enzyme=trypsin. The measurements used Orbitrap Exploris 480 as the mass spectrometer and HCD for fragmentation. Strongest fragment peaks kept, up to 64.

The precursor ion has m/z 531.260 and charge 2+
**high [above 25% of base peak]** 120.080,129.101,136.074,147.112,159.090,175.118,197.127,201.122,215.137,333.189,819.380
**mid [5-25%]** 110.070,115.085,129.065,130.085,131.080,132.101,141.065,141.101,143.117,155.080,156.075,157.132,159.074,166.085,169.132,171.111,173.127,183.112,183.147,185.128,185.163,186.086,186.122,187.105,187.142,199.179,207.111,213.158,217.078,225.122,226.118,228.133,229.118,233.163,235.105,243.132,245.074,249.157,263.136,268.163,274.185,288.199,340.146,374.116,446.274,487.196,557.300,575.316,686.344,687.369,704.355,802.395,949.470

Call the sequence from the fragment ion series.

Precursor m/z = 531.260, charge = 2+, neutral mass = 1060.505 Da.

In the y series, reading runs from the C-terminus and begins at water plus a proton (19.018):
y1 147.112: +128.094 = K
y2 333.189: +186.077 = W
y3 446.274: +113.085 = L/I
y4 575.316: +129.042 = E
y5 704.355: +129.039 = E
y6 819.380: +115.025 = D
Intact peptide (MH+) less the final y ion: 242.13 = tentatively E + L/I, or K + N, order unknown

b ladder as read from the N-terminus, with a proton (1.007) as the base:
b2 243.132: +242.125 = tentatively E + L/I, or K + N, order unknown
b4 487.196: +244.064 = tentatively D + E, order unknown

That gives (242.125 Da)DEELWK; these steps do not settle the rest. Leu and Ile weigh the same, so both are written L.

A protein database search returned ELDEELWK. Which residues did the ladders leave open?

EL accounts for the 242.125 gap (calc. 242.127).
The peptide's calculated mass is 1060.508 Da.

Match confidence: firm
Fragment ions: 147.112 -> y1 +K | 333.189 -> y2 +W | 446.274 -> y3 +L | 575.316 -> y4 +E | 704.355 -> y5 +E | 819.380 -> y6 +D | 243.132 -> b2 +EL | 487.196 -> b4 +DE | 129.101 -> y1-H2O | 130.085 -> y1-NH3 | 557.300 -> y4-H2O | 686.344 -> y5-H2O | 225.122 -> b2-H2O | 340.146 -> b3-H2O | 215.137 -> a2 | 374.116 -> internal DEE | 159.090 -> immonium W